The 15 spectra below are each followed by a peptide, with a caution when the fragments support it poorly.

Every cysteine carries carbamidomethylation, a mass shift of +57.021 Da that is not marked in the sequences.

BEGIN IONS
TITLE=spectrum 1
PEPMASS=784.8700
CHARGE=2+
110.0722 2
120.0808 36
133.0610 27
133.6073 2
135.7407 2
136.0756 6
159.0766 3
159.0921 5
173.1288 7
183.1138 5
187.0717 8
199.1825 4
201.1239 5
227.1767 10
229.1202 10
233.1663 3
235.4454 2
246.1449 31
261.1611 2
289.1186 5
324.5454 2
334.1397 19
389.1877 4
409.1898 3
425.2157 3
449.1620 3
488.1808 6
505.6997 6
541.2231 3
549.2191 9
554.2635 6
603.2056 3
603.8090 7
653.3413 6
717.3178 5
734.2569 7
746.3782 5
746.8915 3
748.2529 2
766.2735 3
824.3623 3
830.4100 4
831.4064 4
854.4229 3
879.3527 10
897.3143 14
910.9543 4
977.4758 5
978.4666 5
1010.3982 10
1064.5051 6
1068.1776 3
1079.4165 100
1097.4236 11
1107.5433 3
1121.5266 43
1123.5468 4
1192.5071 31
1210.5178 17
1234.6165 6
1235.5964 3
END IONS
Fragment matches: y(1) at 133.0610 | Imm-Y at 136.0756 | internal LS-CO at 173.1288 | internal LS-H2O at 183.1138 | internal LI-CO at 199.1825 | internal LS at 201.1239 | internal LI at 227.1767 | y(2)-NH3 at 229.1202 | y(2) at 246.1449 | internal PCTE at 488.1808 | internal PCTED at 603.2056 | b(6) at 734.2569 | internal PCTEDY at 766.2735 | b(7) at 897.3143 | b(8) at 1010.3982 | b(9)-H2O at 1079.4165 | b(9) at 1097.4236 | b(10)-H2O at 1192.5071 | b(10) at 1210.5178
Proposed sequence: MPCTEDYLSLILN (almost certain)
Theoretical neutral mass: 1567.7262 Da
Explained intensity: 54%
Bonds covered: 7 of 12
Protein: Albumin (ALB, P02769)
Measured neutral mass: 1567.725 Da
Order not fixed by the main ion series: M1-D6

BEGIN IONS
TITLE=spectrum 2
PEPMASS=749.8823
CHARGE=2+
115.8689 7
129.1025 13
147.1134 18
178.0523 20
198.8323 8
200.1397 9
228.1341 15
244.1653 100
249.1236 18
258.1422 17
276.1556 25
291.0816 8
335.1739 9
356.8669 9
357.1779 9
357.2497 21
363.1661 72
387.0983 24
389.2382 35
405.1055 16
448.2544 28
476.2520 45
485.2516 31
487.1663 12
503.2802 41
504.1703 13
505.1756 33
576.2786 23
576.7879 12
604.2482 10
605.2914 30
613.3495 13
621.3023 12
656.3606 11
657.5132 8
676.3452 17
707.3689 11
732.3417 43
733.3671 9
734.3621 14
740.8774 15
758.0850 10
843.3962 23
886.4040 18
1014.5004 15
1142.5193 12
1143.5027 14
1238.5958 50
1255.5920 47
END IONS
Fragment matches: y(1)-H2O at 129.1025 | y(1) at 147.1134 | y(2) at 244.1653 | y(3) at 357.2497 | b(4) at 485.2516 | y(10)^2+ at 576.2786 | b(5) at 613.3495 | y(6) at 656.3606 | y(12)^2+ at 676.3452 | precursor-H2O^2+ at 740.8774 | b(7) at 843.3962 | y(8) at 886.4040 | y(9) at 1014.5004 | b(10) at 1142.5193 | y(11) at 1238.5958 | b(11) at 1255.5920
Proposed sequence: FLSHKDDSPDLPK (almost certain)
Theoretical neutral mass: 1497.7464 Da
Explained intensity: 40%
Bonds covered: 9 of 12
Protein: Albumin (ALB, P02769)
Measured neutral mass: 1497.750 Da
Order not fixed by the main ion series: S8-D10

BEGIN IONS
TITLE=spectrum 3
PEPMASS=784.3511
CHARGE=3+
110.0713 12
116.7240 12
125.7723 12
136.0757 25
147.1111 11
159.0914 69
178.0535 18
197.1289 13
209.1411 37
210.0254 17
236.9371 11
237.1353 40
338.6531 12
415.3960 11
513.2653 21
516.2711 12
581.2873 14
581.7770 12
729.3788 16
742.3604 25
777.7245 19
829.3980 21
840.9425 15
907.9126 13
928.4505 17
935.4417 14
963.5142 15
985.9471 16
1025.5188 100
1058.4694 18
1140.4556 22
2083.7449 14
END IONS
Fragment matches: Imm-H at 110.0713 | Imm-W at 159.0914 | internal VP at 197.1289 | a(2) at 209.1411 | b(2) at 237.1353 | y(9)^2+ at 513.2653 | y(4) at 516.2711 | y(6) at 742.3604 | y(7) at 829.3980 | y(8) at 928.4505 | y(9) at 1025.5188 | b(10) at 1140.4556
Proposed sequence: HVPDVADMDCWPVSPEFGHR (highly likely)
Theoretical neutral mass: 2350.0259 Da
Explained intensity: 57%
Bonds covered: 7 of 19
Protein: tRNA (34-2'-O)-methyltransferase regulator WDR6 (WDR6, Q9NNW5)
Measured neutral mass: 2350.031 Da
Order not fixed by the main ion series: H1-V2, P3-C10, P15-E16, F17-R20

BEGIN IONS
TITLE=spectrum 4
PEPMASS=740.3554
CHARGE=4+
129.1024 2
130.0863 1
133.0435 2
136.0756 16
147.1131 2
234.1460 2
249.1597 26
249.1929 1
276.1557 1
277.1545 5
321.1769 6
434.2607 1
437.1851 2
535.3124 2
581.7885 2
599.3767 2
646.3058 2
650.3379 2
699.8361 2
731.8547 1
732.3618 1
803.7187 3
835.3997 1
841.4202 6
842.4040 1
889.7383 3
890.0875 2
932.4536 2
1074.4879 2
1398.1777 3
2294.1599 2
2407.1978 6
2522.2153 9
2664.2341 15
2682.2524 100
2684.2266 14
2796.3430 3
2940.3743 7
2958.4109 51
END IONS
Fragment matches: y(1)-H2O at 129.1024 | y(1)-NH3 at 130.0863 | Imm-C(cam) at 133.0435 | Imm-Y at 136.0756 | y(1) at 147.1131 | a(2) at 249.1597 | y(2) at 276.1557 | b(2) at 277.1545 | b(3) at 437.1851 | y(9)^2+ at 581.7885 | y(5) at 599.3767 | y(10)^2+ at 646.3058 | b(22)-H2O at 2664.2341 | b(22) at 2682.2524
Proposed sequence: YICDNQDTISSKLKECCDKPLLEK as its M+1 isotope (about even); or YICDN[Deamidated]QDTISSKLKECCDKPLLEK (less likely); or YICDNQ[Deamidated]DTISSKLKECCDKPLLEK (less likely)
Protein: Albumin (ALB, P02769)
Measured neutral mass: 2957.392 Da (M+1 peak)

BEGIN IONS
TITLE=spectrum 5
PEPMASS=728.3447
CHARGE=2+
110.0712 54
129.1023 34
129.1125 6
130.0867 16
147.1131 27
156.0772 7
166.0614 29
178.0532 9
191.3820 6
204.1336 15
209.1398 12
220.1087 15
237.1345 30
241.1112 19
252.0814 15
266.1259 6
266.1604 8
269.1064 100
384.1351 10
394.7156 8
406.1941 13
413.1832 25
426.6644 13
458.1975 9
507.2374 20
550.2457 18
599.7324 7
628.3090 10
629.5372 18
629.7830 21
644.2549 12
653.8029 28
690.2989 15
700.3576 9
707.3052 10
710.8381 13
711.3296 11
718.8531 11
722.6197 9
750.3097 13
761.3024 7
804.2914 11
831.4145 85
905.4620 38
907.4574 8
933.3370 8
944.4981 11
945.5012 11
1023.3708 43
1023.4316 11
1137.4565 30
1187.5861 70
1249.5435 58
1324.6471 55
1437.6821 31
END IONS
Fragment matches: Imm-H at 110.0712 | y(1)-H2O at 129.1023 | y(1)-NH3 at 130.0867 | y(1) at 147.1131 | y(2) at 204.1336 | a(2) at 241.1112 | b(2) at 269.1064 | b(3) at 384.1351 | y(4) at 406.1941 | y(5) at 507.2374 | y(8) at 831.4145 | y(9) at 944.4981 | y(9) 13C at 945.5012 | y(11) at 1187.5861 | y(12) at 1324.6471
Proposed sequence: MHN[Deamidated]QIPQVTSDGK (highly likely)
Theoretical neutral mass: 1454.6824 Da
Explained intensity: 45%
Bonds covered: 9 of 12
Protein: ATP-dependent RNA helicase DDX1 (DDX1, Q92499)
Measured neutral mass: 1454.675 Da
Order not fixed by the main ion series: P6-V8, S10-D11

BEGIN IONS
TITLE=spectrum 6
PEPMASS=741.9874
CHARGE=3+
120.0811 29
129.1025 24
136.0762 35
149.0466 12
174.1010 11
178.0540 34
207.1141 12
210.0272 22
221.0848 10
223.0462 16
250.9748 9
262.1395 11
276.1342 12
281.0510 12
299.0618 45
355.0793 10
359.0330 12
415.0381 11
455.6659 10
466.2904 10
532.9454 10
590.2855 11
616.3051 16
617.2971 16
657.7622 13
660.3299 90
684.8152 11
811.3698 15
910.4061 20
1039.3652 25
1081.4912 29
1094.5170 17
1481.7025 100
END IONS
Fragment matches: Imm-F at 120.0811 | y(1)-H2O at 129.1025 | Imm-Y at 136.0762 | a(2) at 207.1141 | y(2) at 262.1395 | y(7)^2+ at 455.6659 | y(5) at 590.2855 | y(10)^2+ at 657.7622 | b(7) at 811.3698 | y(8) at 1039.3652
Proposed sequence: YANKYNGVFQECCQAEDK (highly likely)
Theoretical neutral mass: 2222.9361 Da
Explained intensity: 26%
Bonds covered: 6 of 17
Protein: Albumin (ALB, P02769)
Measured neutral mass: 2222.940 Da
Order not fixed by the main ion series: Y1-G7, F9-Q10, Q14-E16, D17-K18

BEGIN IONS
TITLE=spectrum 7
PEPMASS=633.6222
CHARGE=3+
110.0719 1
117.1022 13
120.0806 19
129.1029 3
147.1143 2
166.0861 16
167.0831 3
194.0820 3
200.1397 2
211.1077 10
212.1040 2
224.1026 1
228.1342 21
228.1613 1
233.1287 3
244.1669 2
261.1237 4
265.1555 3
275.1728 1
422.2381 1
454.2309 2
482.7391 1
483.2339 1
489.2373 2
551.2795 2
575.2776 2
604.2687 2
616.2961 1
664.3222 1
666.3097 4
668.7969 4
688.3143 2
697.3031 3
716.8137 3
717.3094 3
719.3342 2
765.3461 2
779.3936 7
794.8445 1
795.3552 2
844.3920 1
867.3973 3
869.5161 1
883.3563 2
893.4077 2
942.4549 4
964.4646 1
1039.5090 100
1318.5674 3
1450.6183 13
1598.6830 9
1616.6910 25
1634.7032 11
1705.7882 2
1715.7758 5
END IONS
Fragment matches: Imm-H at 110.0719 | Imm-F at 120.0806 | y(1) at 166.0861 | internal GGP at 212.1040 | y(2) at 265.1555 | internal PNLE at 454.2309 | b(10)^2+ at 604.2687 | b(11)^2+ at 668.7969 | b(12)^2+ at 697.3031 | b(13)-H2O^2+ at 716.8137 | b(13)-H2O^2+ 13C at 717.3094 | b(16)^2+ at 867.3973 | b(7) at 883.3563 | b(11)-H2O at 1318.5674 | b(13) at 1450.6183 | b(15)-H2O at 1616.6910 | b(15) at 1634.7032 | b(16)-H2O at 1715.7758
Proposed sequence: ECHKCPAPNLEGGPSVF (highly likely)
Theoretical neutral mass: 1897.8451 Da
Explained intensity: 35%
Bonds covered: 7 of 16
Measured neutral mass: 1897.845 Da
Order not fixed by the main ion series: E1-A7, P8-L10, P14-S15

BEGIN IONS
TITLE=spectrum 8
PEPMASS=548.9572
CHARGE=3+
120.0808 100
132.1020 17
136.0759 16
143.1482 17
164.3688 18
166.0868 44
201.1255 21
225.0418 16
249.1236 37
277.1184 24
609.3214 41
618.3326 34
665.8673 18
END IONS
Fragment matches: Imm-F at 120.0808 | y(1) at 166.0868 | internal SI at 201.1255 | a(2) at 249.1236 | b(2) at 277.1184 | b(11)-H2O^2+ at 609.3214 | b(11)^2+ at 618.3326 | b(12)-H2O^2+ at 665.8673
Proposed sequence: FESILPRPHASIMF (about even)
Measured neutral mass: 1643.850 Da

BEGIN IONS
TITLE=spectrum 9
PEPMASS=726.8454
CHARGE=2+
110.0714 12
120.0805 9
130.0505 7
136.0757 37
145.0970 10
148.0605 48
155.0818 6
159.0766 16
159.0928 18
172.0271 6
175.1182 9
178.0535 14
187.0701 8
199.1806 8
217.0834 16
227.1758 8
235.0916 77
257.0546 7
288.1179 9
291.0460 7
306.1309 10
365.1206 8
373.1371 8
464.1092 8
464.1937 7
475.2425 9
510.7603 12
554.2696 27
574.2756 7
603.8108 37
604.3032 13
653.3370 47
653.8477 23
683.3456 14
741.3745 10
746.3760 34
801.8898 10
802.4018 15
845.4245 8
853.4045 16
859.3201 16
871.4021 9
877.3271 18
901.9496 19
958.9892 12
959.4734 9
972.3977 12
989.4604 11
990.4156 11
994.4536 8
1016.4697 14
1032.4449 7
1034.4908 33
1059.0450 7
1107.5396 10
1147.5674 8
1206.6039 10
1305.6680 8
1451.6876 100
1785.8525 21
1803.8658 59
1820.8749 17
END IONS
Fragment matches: y(1)-H2O at 130.0505 | Imm-Y at 136.0757 | y(1) at 148.0605 | a(2) at 199.1806 | y(2)-H2O at 217.0834 | b(2) at 227.1758 | y(2) at 235.0916 | y(3)-H2O at 288.1179 | y(3) at 306.1309 | internal EGDA at 373.1371 | b(9)-H2O at 853.4045 | b(10)-H2O at 1016.4697 | b(10) at 1034.4908 | b(11) at 1147.5674
Proposed sequence: ILGQEGDASYLASE (highly likely)
Theoretical neutral mass: 1451.6780 Da
Explained intensity: 28%
Bonds covered: 5 of 13
Protein: Interleukin enhancer-binding factor 2 (ILF2, Q12905)
Measured neutral mass: 1451.676 Da
Order not fixed by the main ion series: G3-Y10

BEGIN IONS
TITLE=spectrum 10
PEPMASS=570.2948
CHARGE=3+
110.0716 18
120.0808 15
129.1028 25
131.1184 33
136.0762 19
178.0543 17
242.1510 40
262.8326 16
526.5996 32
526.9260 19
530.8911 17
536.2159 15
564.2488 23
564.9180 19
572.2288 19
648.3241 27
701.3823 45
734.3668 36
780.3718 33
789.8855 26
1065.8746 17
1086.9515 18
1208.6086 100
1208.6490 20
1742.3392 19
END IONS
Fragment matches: Imm-H at 110.0716 | y(1)-H2O at 129.1028 | b(2) at 242.1510 | y(11)^2+ at 648.3241 | y(6) at 701.3823 | y(13)^2+ at 734.3668 | y(14)-NH3^2+ at 789.8855 | y(10) at 1208.6086
Proposed sequence: IQATSPCLHPTDLQK (highly likely)
Theoretical neutral mass: 1707.8614 Da
Explained intensity: 47%
Bonds covered: 4 of 14
Protein: N-acylneuraminate cytidylyltransferase (CMAS, Q8NFW8)
Measured neutral mass: 1707.863 Da
Order not fixed by the main ion series: I1-Q2, A3-T4, P6-H9, P10-K15

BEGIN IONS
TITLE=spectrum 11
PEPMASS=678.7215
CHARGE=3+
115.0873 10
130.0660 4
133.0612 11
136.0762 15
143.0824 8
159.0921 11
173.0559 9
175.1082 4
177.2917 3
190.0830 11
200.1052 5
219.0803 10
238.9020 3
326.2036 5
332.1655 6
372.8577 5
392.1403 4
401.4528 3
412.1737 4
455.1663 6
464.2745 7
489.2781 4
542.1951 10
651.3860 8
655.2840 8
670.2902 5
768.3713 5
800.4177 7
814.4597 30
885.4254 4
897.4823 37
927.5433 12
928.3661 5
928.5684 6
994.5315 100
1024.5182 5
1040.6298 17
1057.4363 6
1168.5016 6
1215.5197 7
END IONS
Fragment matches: Imm-Y at 136.0762 | b(6)^2+ at 326.2036 | b(8)^2+ at 464.2745 | b(6) at 651.3860 | y(7) at 800.4177 | b(7) at 814.4597 | y(8) at 897.4823 | b(8) at 927.5433 | y(9) at 994.5315 | b(9) at 1040.6298
Proposed sequence: VRAPQVYILPPPAEQLSR (highly likely)
Theoretical neutral mass: 2033.1422 Da
Explained intensity: 56%
Bonds covered: 6 of 17
Measured neutral mass: 2033.143 Da
Order not fixed by the main ion series: V1-V6, P12-R18

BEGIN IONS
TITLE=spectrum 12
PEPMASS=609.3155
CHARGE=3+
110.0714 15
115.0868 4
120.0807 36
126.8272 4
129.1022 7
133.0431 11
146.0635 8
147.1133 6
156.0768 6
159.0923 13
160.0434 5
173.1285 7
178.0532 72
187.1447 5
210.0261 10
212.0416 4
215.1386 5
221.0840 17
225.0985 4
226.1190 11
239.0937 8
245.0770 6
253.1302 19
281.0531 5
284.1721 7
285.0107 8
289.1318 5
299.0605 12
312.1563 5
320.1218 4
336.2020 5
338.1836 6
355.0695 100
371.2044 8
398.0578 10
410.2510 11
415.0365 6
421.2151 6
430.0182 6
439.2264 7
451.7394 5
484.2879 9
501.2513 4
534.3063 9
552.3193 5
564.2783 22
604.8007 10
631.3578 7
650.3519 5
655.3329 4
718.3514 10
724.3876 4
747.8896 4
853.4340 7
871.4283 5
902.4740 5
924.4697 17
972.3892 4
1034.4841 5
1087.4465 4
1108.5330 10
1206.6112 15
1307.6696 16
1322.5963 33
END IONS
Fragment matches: Imm-H at 110.0714 | y(1) at 156.0768 | Imm-W at 159.0923 | y(2) at 253.1302 | b(4) at 410.2510 | y(8)^2+ at 451.7394 | y(5) at 564.2783 | b(6) at 724.3876 | b(7) at 853.4340 | y(8) at 902.4740 | b(8) at 924.4697
Proposed sequence: RGPVWQEAPQLPVDPH (highly likely)
Theoretical neutral mass: 1824.9271 Da
Explained intensity: 17%
Bonds covered: 7 of 15
Protein: ATP-dependent RNA helicase DHX30 (DHX30, Q7L2E3)
Measured neutral mass: 1824.925 Da
Order not fixed by the main ion series: R1-V4, W5-Q6, P9-L11, P12-D14

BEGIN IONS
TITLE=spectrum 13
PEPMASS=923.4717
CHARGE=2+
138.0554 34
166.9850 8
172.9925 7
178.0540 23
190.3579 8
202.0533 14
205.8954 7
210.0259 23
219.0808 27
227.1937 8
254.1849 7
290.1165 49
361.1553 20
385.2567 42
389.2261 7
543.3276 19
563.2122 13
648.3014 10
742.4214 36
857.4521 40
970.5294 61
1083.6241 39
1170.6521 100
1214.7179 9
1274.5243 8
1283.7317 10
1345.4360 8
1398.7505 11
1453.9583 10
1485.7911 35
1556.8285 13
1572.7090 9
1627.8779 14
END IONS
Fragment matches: b(2) at 219.0808 | b(3) at 290.1165 | b(4) at 361.1553 | y(3) at 385.2567 | y(5) at 543.3276 | b(6) at 563.2122 | y(7) at 742.4214 | y(8) at 857.4521 | y(9) at 970.5294 | y(10) at 1083.6241 | y(11) at 1170.6521 | y(12) at 1283.7317 | y(13) at 1398.7505 | y(14) at 1485.7911 | y(15) at 1556.8285 | y(16) at 1627.8779
Proposed sequence: AM[Oxidation]AASDISLLDAQSAPLR (almost certain)
Theoretical neutral mass: 1844.9302 Da
Explained intensity: 72%
Bonds covered: 12 of 17
Protein: Beta-lactoglobulin (LGB, P02754)
Measured neutral mass: 1844.929 Da
Order not fixed by the main ion series: A1-M2, A12-Q13, S14-A15, P16-R18

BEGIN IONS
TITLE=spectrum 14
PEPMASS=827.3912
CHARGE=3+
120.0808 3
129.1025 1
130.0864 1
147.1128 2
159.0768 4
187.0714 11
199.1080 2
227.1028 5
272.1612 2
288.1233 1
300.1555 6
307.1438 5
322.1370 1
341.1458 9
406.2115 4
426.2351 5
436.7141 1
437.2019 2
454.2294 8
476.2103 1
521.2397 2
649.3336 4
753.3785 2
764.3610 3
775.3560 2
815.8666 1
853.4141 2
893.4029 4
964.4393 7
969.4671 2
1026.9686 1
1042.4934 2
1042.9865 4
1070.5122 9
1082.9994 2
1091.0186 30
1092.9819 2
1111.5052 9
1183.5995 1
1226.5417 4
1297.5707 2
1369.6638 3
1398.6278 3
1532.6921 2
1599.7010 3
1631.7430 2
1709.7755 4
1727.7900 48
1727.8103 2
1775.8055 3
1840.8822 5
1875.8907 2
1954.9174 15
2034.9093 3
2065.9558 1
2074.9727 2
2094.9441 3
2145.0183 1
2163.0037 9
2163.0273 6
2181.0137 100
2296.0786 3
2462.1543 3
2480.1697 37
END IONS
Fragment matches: none
Proposed sequence: unassigned
Measured neutral mass: 2479.152 Da

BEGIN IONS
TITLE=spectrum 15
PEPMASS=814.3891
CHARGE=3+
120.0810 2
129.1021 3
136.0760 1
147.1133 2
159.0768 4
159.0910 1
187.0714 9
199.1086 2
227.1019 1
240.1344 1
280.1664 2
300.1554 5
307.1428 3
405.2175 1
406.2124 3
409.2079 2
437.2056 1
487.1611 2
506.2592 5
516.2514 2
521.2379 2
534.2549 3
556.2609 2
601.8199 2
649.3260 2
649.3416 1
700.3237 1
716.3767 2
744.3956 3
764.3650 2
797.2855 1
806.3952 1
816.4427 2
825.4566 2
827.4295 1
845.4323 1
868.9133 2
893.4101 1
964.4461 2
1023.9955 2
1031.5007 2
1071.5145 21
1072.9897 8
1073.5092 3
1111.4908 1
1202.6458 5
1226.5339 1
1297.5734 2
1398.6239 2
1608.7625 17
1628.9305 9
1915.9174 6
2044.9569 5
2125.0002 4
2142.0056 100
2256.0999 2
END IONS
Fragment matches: Imm-F at 120.0810 | y(1)-H2O at 129.1021 | y(1) at 147.1133 | a(2) at 159.0768 | b(2) at 187.0714 | internal PE-CO at 199.1086 | internal PE at 227.1019 | b(3) at 300.1554 | y(2) at 307.1428 | y(3) at 406.2124 | internal IPEN[Ammonia-loss] at 437.2056 | y(4) at 521.2379 | internal PEN[Ammonia-loss]LP at 534.2549 | y(9)^2+ at 556.2609 | y(5) at 649.3416 | y(6) at 764.3650 | y(7) at 893.4101 | y(8) at 964.4461 | y(19)^2+ at 1071.5145 | y(10) at 1226.5339 | y(11) at 1297.5734 | y(12) at 1398.6239 | y(14) at 1608.7625 | y(17) at 1915.9174 | y(18) at 2044.9569 | y(19)-NH3 at 2125.0002 | y(19) at 2142.0056
Proposed sequence: DAIPEN[Ammonia-loss]LPPLTADFAEDKDVCK (more likely than not)
Measured neutral mass: 2440.145 Da

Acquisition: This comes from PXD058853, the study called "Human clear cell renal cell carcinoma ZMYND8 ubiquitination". Taxon: Homo sapiens. Digestion protease: trypsin. Which instrument? LTQ Orbitrap Elite. The software merged each recognised isotope cluster into one peak at charge 1.